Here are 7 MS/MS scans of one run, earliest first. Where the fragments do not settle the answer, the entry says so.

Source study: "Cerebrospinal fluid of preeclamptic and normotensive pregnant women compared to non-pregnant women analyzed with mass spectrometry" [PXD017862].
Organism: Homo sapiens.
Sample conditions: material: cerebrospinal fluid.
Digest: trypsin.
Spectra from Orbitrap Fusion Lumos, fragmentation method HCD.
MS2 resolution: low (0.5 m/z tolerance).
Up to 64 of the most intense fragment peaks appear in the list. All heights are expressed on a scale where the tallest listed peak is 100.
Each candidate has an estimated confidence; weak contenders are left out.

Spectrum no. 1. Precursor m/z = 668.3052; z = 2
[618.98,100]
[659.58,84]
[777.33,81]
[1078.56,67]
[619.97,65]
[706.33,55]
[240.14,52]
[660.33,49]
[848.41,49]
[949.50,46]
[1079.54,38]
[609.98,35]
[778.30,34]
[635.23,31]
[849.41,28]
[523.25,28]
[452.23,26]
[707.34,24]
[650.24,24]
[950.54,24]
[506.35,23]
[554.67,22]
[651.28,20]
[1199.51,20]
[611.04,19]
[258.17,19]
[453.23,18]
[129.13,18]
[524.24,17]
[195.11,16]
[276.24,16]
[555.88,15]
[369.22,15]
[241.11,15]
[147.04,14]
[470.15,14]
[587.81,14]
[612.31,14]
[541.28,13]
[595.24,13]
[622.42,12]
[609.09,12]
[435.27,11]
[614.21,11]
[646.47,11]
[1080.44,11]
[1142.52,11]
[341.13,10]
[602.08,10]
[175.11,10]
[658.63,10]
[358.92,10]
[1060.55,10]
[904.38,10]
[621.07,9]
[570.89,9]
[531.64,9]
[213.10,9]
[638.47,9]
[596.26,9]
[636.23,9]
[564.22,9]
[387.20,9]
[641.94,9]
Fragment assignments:
  175.11 y1 +R
  276.24 y2 +T
  506.35 y4 +TE
  635.23 y5 +E
  706.33 y6 +A
  777.33 y7 +A
  848.41 y8 +A
  949.50 y9 +T
  1078.56 y10 +E
  387.20 b3 +Q(+0.98)QE
  240.14 b2-H2O
  369.22 b3-H2O
  470.15 b4-H2O
  541.28 b5-H2O
  612.31 b6-H2O
  258.17 b2 or y2-H2O
  1060.55 b10 or y10-H2O
  659.58 p-H2O++
  636.23 y5 13C
  707.34 y6 13C
  778.30 y7 13C
  849.41 y8 13C
  950.54 y9 13C
  1079.54 y10 13C
Potential peptides:
* Q(+0.98)QETAAAETETR | 80%
* QQ(+0.98)ETAAAETETR | 15%
Same sequence; the site is what is uncertain.
Protein: Neurosecretory protein VGF (VGF, O15240)

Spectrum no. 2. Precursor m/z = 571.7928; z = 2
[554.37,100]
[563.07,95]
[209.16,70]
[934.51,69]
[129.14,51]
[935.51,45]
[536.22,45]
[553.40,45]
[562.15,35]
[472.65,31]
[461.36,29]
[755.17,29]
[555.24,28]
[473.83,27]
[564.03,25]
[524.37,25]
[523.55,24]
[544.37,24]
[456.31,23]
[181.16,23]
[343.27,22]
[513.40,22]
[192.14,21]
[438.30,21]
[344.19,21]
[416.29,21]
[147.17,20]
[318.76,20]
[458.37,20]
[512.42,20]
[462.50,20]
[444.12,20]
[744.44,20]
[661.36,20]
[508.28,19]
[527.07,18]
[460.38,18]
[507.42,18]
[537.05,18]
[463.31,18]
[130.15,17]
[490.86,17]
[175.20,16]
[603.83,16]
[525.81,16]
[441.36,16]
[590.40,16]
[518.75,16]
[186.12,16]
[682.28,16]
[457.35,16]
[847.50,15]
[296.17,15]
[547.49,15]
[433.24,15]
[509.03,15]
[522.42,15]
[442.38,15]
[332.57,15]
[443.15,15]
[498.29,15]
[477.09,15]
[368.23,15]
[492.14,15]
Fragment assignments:
  147.17 y1 +K
  461.36 y3 +WK
  744.44 y6 +PSV
  847.50 y7 +C
  934.51 y8 +S
  536.22 y9++ +H
  209.16 b2 +AH
  296.17 b3 +S
  682.28 b7
  129.14 y1-H2O
  181.16 a2
  563.07 p-H2O++
  935.51 y8 13C
Potential peptides:
* AHSCPSVWKK | 99%
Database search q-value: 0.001; Protein: Vitamin K-dependent protein S (PROS1, P07225)

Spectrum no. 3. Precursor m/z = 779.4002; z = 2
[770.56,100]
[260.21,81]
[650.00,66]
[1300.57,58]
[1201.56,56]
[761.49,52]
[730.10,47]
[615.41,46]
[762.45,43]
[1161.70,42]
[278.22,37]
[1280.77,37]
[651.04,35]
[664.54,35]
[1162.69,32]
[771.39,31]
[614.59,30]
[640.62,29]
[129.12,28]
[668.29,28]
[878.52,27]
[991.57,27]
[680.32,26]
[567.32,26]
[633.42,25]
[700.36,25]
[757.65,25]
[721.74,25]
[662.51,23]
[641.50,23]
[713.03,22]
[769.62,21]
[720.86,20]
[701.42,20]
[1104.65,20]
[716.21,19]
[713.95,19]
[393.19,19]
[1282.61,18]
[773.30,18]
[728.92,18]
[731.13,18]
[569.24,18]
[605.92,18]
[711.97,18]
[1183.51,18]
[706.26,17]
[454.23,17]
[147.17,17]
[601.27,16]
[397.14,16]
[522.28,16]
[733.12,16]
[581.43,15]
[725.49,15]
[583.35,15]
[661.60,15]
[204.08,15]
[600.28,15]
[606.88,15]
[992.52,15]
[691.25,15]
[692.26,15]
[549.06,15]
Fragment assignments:
  147.17 y1 +K
  278.22 y2 +M
  393.19 y3 +D
  522.28 y4 +E
  878.52 y7 +VKQ(+0.98)
  991.57 y8 +L
  1104.65 y9 +L
  1161.70 y10 +G
  581.43 y10++
  650.00 y11++ +H
  700.36 y12++ +T
  728.92 y13++ +G
  260.21 b3 +TGT
  397.14 b4 +H
  454.23 b5 +G
  567.32 b6 +L
  680.32 b7 +L
  583.35 b11++
  1280.77 b12 +D
  129.12 y1-H2O
  633.42 y5-H2O
  662.51 b7-H2O
  761.49 b8-H2O
  770.56 p-H2O++
  992.52 y8 13C
  1162.69 y10 13C
Potential peptides:
* TGTHGLLVKQ(+0.98)EDMK | 98%
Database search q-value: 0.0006; Protein: Alpha-2-macroglobulin (A2M, P01023)

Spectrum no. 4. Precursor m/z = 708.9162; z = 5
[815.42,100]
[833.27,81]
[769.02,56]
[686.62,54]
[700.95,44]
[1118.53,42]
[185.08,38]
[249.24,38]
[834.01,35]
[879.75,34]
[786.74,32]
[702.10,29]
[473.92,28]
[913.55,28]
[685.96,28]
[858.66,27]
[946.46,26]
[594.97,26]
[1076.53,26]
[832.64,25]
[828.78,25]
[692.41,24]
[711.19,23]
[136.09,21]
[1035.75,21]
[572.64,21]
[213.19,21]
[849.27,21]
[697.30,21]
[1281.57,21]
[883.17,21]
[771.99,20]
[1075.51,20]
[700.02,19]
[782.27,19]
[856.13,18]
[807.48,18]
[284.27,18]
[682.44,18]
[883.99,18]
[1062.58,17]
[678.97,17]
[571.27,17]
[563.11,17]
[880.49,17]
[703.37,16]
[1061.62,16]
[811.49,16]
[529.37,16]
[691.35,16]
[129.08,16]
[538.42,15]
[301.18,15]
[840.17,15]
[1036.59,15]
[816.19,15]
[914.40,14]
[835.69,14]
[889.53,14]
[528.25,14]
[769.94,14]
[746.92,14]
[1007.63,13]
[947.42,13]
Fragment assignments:
  563.11 y5
  691.35 y6 +K
  889.53 y8 +PT
  946.46 y9 +G
  473.92 y9++
  1075.51 y10 +Q(+0.98)
  538.42 y10++
  594.97 y11++ +I
  858.66 y16++
  700.95 y21+++
  782.27 y23+++ +SR
  883.17 y26+++ +ESS
  213.19 b2 +DP
  284.27 b3 +A
  849.27 b17++
  129.08 y1-H2O
  185.08 a2
  913.55 b19++ or y18-H2O++
  947.42 y9 13C
Potential peptides:
* DPADASEAHESSSRGEAGAPGEEDIQ(+0.98)GPTKADTEK | 95%
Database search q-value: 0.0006; Protein: Secretogranin-1 (CHGB, P05060)

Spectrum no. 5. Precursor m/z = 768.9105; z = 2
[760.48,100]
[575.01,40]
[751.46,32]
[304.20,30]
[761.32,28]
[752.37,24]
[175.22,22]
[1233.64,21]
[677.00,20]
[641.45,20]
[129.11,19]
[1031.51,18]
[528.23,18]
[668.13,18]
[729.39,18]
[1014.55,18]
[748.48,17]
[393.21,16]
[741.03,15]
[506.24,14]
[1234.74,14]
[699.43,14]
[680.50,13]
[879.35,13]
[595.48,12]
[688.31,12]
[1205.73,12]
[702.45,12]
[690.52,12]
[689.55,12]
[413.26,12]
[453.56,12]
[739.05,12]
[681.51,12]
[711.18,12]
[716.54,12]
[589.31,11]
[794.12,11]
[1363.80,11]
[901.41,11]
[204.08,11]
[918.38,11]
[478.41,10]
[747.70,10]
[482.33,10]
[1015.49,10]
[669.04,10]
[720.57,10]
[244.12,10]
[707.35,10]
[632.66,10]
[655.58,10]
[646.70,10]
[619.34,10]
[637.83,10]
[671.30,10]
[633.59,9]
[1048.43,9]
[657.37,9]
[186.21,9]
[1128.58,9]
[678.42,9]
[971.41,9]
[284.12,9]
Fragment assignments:
  175.22 y1 +R
  304.20 y2 +E
  589.31 y4 +RQ(+0.98)
  918.38 y7 +EAE
  1031.51 y8 +L
  641.45 y10++ +HL
  677.00 y11++ +A
  393.21 b4
  506.24 b5 +L
  619.34 b6 +L
  748.48 b7 +E
  1233.64 b11
  901.41 y7-NH3
  478.41 a5
  1234.74 b11 13C
Potential peptides:
* ALAHLLEAERQ(+0.98)ER | 85%
* ALAHLLEAER(+0.98)QER | 5%
Same sequence; the site is what is uncertain.
Protein: ProSAAS (PCSK1N, Q9UHG2)

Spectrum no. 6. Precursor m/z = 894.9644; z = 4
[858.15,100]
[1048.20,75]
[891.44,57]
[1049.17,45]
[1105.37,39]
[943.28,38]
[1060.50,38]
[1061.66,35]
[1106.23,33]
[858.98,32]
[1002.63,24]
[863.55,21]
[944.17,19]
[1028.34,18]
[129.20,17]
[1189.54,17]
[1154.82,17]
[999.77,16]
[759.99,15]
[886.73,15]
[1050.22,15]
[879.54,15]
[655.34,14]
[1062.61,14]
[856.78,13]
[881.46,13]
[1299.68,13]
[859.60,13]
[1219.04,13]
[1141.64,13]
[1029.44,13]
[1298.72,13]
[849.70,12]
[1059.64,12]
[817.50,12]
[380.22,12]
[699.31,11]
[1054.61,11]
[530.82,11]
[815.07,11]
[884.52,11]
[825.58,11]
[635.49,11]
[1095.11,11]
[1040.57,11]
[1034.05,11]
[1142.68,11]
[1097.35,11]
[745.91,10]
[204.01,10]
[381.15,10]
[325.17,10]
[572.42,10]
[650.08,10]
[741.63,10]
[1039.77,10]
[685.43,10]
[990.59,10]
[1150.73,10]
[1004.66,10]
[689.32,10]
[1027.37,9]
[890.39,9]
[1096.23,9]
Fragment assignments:
  1060.50 y10
  530.82 y10++
  1189.54 y11 +E
  759.99 y14++ +NSK
  858.15 y16++ +PV
  572.42 y16+++
  943.28 y18++ +GI
  999.77 y19++ +L
  1048.20 y20++ +P
  699.31 y20+++
  1105.37 y21++ +N
  1154.82 y22++ +V
  1219.04 y23++ +Q
  817.50 b7
  1028.34 b9 +PN
  1141.64 b10 +I
  635.49 b11++ +Q
  1298.72 b24-H2O++
  1029.44 b9 13C
  1142.68 b10 13C
Potential peptides:
* VYKAPEEPNIQVNPLGIPVNSKEPEEVATCVGR | 90%
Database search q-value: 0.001; Protein: Cell surface glycoprotein MUC18 (MCAM, P43121)

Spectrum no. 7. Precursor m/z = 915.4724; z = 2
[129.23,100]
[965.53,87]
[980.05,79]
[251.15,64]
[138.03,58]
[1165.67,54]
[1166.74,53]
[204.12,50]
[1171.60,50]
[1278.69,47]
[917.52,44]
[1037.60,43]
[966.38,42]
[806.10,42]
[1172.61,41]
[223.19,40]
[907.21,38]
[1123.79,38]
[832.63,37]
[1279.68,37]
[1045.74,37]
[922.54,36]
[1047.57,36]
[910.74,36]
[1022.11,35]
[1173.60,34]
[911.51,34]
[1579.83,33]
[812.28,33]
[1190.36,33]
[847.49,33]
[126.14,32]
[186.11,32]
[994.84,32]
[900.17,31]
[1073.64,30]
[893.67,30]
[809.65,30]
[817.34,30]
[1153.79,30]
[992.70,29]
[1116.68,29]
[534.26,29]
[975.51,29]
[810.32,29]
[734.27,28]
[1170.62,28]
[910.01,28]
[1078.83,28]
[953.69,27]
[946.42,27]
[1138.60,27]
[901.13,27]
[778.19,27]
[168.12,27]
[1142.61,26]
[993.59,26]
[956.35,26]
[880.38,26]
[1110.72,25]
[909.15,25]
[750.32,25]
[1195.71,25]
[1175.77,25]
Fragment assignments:
  1037.60 y8
  1165.67 y9 +Q
  1278.69 y10 +L
  1579.83 y13 +DSV
  251.15 b2 +HL
  922.54 b8
  534.26 b5-H2O
  223.19 a2
  1279.68 y10 13C
Potential peptides:
* HLDSVLQQ(+0.98)LQTEVYR | 55%
* HLDSVLQQLQ(+0.98)TEVYR | 15%
* HLDSVLQ(+0.98)QLQTEVYR | 5%
Same sequence; the site is what is uncertain.